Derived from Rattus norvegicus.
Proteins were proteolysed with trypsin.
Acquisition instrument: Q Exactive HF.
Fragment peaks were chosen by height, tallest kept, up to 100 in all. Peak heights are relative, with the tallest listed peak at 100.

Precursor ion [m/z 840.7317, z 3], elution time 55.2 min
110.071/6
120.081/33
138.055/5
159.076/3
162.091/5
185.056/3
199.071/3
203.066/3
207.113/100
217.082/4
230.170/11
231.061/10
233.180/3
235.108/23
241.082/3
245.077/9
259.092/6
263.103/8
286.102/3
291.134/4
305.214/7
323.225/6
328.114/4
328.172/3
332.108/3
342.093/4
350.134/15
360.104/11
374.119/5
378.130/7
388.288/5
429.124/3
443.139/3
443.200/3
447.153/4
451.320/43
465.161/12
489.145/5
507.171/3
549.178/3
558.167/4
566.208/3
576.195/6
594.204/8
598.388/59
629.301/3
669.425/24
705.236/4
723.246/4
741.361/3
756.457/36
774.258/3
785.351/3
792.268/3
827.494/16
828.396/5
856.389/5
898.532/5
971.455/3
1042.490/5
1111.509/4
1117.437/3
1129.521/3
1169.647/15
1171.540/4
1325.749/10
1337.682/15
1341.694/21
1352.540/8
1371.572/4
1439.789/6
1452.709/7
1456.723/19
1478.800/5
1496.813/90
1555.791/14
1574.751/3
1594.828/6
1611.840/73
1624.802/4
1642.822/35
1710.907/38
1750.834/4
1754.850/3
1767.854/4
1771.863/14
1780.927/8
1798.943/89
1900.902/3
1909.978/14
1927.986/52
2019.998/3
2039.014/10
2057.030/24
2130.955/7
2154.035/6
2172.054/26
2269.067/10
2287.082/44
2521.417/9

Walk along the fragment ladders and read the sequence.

The precursor at m/z 840.7317, charge 3+, has a neutral mass of 2519.173 Da.

With water plus a proton (19.018) as the starting point, the y ladder from the C-terminus reads:
y1 451.320: +432.302 = K(+304.21)
y2 598.388: +147.068 = F
y3 669.425: +71.037 = A
y4 756.457: +87.032 = S
y5 827.494: +71.037 = A
y6 898.532: +71.038 = A
y? 1169.647: +271.115 = maybe D + R; order not shown
y? 1325.749: +156.102 = R
y? 1439.789: +114.040 = N
y? 1496.813: +57.024 = G
y? 1611.840: +115.027 = D
y? 1710.907: +99.067 = V
From the final y ion to the whole peptide (MH+): 809.27 = an unread stretch

We read the b series from the N-terminus, starting from a proton (1.007):
b2 235.108: +234.101 = maybe A + Y, or F + S, or H + P; order not shown
b3 350.134: +115.026 = D
b4 465.161: +115.027 = D
b5 594.204: +129.043 = E
b6 723.246: +129.042 = E

From b 723.246, y 1710.907 and the neutral mass: 87.03 = S

These steps get as far as <234.101>DDEESVDGNR<271.115>AASAFK[TMTpro], leaving the gaps open.

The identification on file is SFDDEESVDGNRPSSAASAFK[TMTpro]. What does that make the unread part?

Gap 234.101 -> SF (234.100)
Gap 271.115 -> PSS (271.117)
Its calculated mass is 2519.174 Da, and the precursor gives 2519.173.

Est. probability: 99%
Assigned peaks: 451.320 is y1, 598.388 is y2, 669.425 is y3, 756.457 is y4, 827.494 is y5, 898.532 is y6, 1169.647 is y9, 1325.749 is y10, 1439.789 is y11, 1496.813 is y12, 1611.840 is y13, 1710.907 is y14, 235.108 is b2, 350.134 is b3, 465.161 is b4, 594.204 is b5, 723.246 is b6, 1478.800 is y12-H2O, 1780.927 is y15-NH3, 2039.014 is y17-NH3, 2154.035 is y18-NH3, 2269.067 is y19-NH3, 447.153 is b4-H2O, 576.195 is b5-H2O, 705.236 is b6-H2O, 792.268 is b7-H2O, 207.113 is a2, 566.208 is a5, 159.076 is int SA, 199.071 is int ES-H2O, 203.066 is int DD-CO, 217.082 is int ES, 231.061 is int DD, 241.082 is int EE-H2O, 245.077 is int DE, 259.092 is int EE, 263.103 is int FD, 328.172 is int GNR, 342.093 is int DDE-H2O, 360.104 is int DDE, 374.119 is int DEE, 378.130 is int FDD, 443.200 is int DGNR, 489.145 is int DDEE, 507.171 is int FDDE, 120.081 is F immonium, 305.214 is intact tag